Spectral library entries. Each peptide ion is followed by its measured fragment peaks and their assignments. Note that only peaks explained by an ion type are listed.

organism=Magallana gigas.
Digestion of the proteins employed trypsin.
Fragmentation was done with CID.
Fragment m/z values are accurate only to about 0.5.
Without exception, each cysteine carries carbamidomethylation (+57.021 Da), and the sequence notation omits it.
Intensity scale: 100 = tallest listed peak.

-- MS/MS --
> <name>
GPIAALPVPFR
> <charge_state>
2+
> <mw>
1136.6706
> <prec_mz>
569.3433
              m/z (Th) relative abundance (%)                    Ion
                 311.3                      4                     a4
                 339.3                      4                     b4
                 382.3                      3                     a5
                 410.3                     11                     b5
                 411.3                      3             b5 isotope
                 419.3                      9                     y3
                 420.4                      2             y3 isotope
                 495.4                     10                     a6
                 505.3                      4                 b6-H2O
                 523.3                     71                     b6
                 524.3                     16             b6 isotope
                 560.5                     11        precursor-H2O²⁺
                 615.4                    100                     y5
                 616.4                     25             y5 isotope
                 719.5                      9                     b8
                 720.5                      2             b8 isotope
                 728.5                     22                     y6
                 729.5                      6             y6 isotope
                 799.5                     13                     y7
                 800.5                      6             y7 isotope
                 870.6                      8                     y8
                 871.6                      4             y8 isotope
Conf.: 0.99

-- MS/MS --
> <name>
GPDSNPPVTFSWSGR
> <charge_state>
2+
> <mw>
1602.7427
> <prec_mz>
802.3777
              m/z (Th) relative abundance (%)                    Ion
                 453.2                      9                 b5-H2O
                 454.2                     10                 b5-NH3
                 471.2                     10                     b5
                 472.3                      2             b5 isotope
                 505.3                      3                     y4
                 551.2                      5                 b6-NH3
                 567.4                     44                  y10²⁺
                 568.3                      4                     b6
                 592.3                      9                     y5
                 593.3                      3             y5 isotope
                 739.4                     11                     y6
                 740.4                      3             y6 isotope
                 747.3                      3                 b8-NH3
                 764.4                      6                     b8
                 765.4                      3             b8 isotope
                 793.6                     23        precursor-H2O²⁺
                 840.5                     15                     y7
                 841.4                      5             y7 isotope
                 848.4                      3                 b9-NH3
                 865.4                      3                     b9
                 939.5                      2                     y8
                 995.4                      3                b10-NH3
                1012.5                      3                    b10
                1036.5                     16                     y9
                1037.5                      8             y9 isotope
                1133.6                    100                    y10
                1134.6                     47            y10 isotope
                1247.6                      5                    y11
                1248.6                      4            y11 isotope
Conf.: 0.99

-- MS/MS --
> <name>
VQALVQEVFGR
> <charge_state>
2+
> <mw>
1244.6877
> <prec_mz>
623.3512
              m/z (Th) relative abundance (%)                    Ion
                 211.1                      7                 b2-NH3
                 228.1                     26                     b2
                 232.1                     15                     y2
                 299.2                     29                     b3
                 379.2                     39                     y3
                 380.3                      6             y3 isotope
                 384.3                      7                     a4
                 395.3                      5                 b4-NH3
                 412.3                     22                     b4
                 478.3                     18                     y4
                 483.4                      7                     a5
                 494.3                      5                 b5-NH3
                 509.9                      9                   y9²⁺
                 511.3                     27                     b5
                 512.3                      7             b5 isotope
                 574.0                     15                  y10²⁺
                 607.3                     24                     y5
                 608.3                      8             y5 isotope
                 614.5                     49        precursor-H2O²⁺
                 639.4                      7                     b6
                 735.4                     77                     y6
                 736.3                     24             y6 isotope
                 768.3                     13                     b7
                 817.5                      8                 y7-NH3
                 834.4                     79                     y7
                 835.4                     24             y7 isotope
                 850.4                      5                 b8-NH3
                 867.4                     42                     b8
                 868.5                     21             b8 isotope
                 947.4                     33                     y8
                 948.5                     17             y8 isotope
                1014.4                     19                     b9
                1015.5                     10             b9 isotope
                1018.5                    100                     y9
                1019.5                     39             y9 isotope
Conf.: 0.99

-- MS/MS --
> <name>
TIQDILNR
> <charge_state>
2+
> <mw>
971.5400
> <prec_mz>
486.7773
              m/z (Th) relative abundance (%)                    Ion
                 187.1                     30                     a2
                 215.1                     21                     b2
                 289.2                      9                     y2
                 343.2                      7                     b3
                 370.9                     14               y6-H2O²⁺
                 379.8                     51                   y6²⁺
                 402.3                     21                     y3
                 403.3                      4             y3 isotope
                 458.2                      4                     b4
                 515.3                      4                     y4
                 516.3                      1             y4 isotope
                 553.3                      5                 b5-H2O
                 571.3                     10                     b5
                 572.3                      2             b5 isotope
                 630.4                     27                     y5
                 631.4                      6             y5 isotope
                 666.5                      3                 b6-H2O
                 684.3                      5                     b6
                 685.4                      2             b6 isotope
                 758.4                    100                     y6
                 759.4                     27             y6 isotope
Conf.: 0.99

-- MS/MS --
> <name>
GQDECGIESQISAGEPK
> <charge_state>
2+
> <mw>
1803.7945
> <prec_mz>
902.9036
              m/z (Th) relative abundance (%)                    Ion
                 355.2                      7                 y3-H2O
                 430.3                     26               y4 or b4
                 501.2                     13                     y5
                 588.3                     73                     y6
                 589.3                     18             y6 isotope
                 590.2                      7                     b5
                 701.3                     32                     y7
                 702.4                     13             y7 isotope
                 742.2                     17                 b7-H2O
                 753.0                     13                  y14²⁺
                 760.3                     30                     b7
                 761.2                      9             b7 isotope
                 801.5                      8              y15-H2O²⁺
                 810.5                     16                  y15²⁺
                 829.5                     28                     y8
                 830.6                     11             y8 isotope
                 889.3                     16                     b8
                 890.4                      7             b8 isotope
                 894.1                     36        precursor-H2O²⁺
                 916.4                     67                     y9
                 917.4                     33             y9 isotope
                1027.5                      7                y10-H2O
                1028.5                      8                y10-NH3
                1045.5                    100                    y10
                1046.5                     74            y10 isotope
                1087.4                      7                b10-NH3
                1104.3                     12                    b10
                1158.6                     10                    y11
                1159.7                      7            y11 isotope
                1215.5                     41                    y12
                1216.6                     27            y12 isotope
                1217.5                     42                    b11
                1218.4                     22            b11 isotope
                1375.6                     47                    y13
                1376.6                     34            y13 isotope
                1432.6                     11                    b14
                1433.7                      8            b14 isotope
                1543.6                      7                b15-H2O
                1561.5                     29                    b15
                1562.6                     28            b15 isotope
Conf.: 0.99